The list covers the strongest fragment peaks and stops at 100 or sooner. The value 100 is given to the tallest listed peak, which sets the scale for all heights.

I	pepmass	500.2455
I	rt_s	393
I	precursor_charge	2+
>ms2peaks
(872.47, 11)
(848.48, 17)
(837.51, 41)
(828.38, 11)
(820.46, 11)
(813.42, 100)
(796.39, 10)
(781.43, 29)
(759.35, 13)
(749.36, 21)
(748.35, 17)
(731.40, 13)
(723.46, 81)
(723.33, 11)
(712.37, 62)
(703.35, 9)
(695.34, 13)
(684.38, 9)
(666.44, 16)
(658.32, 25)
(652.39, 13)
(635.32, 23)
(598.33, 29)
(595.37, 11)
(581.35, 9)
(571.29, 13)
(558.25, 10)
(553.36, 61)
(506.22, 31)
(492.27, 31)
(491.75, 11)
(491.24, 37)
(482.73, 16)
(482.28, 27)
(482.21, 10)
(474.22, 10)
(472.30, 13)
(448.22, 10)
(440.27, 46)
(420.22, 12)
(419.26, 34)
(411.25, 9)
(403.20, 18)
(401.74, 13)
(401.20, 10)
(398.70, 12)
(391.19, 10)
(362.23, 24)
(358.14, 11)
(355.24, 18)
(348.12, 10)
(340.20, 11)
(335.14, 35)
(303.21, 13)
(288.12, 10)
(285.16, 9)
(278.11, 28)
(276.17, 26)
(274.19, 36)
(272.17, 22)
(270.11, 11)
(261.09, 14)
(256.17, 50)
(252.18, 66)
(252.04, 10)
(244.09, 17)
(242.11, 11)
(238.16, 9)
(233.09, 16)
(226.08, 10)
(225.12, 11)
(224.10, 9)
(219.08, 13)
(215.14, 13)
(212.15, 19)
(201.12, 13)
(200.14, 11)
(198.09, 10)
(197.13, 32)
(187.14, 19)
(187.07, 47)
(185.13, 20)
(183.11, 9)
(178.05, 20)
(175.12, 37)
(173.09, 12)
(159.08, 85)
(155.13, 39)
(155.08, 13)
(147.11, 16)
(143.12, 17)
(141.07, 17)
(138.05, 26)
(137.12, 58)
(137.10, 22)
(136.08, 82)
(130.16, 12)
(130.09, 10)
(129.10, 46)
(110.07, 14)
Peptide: DATNDQVTK[Label:13C(6)15N(2)]
Est. probability: 0.99
Modified residues: a heavy SILAC label on K9 | Molecular formula: C33[13C]6H66N10[15N]2O18 | Intensity explained: 27% | Bond coverage: 6 of 8 | From protein: Isocitrate dehydrogenase [NADP] cytoplasmic (IDH1, O75874)
Ion assignments: [(137.12, "y1-H2O"), (155.13, "y1"), (159.08, "a2"), (187.07, "b2"), (238.16, "y2-H2O"), (256.17, "y2"), (270.11, "b3-H2O"), (288.12, "b3"), (355.24, "y3"), (358.14, "int. NDQ"), (398.70, "y7-NH3²⁺"), (491.24, "precursor-H2O²⁺"), (598.33, "y5"), (695.34, "y6-NH3"), (712.37, "y6"), (796.39, "y7-NH3"), (813.42, "y7")]

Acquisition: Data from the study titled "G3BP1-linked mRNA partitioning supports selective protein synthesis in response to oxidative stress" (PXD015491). The sample was sourced from Homo sapiens. Digestion enzyme: trypsin. These are HCD spectra acquired on Orbitrap Fusion Lumos.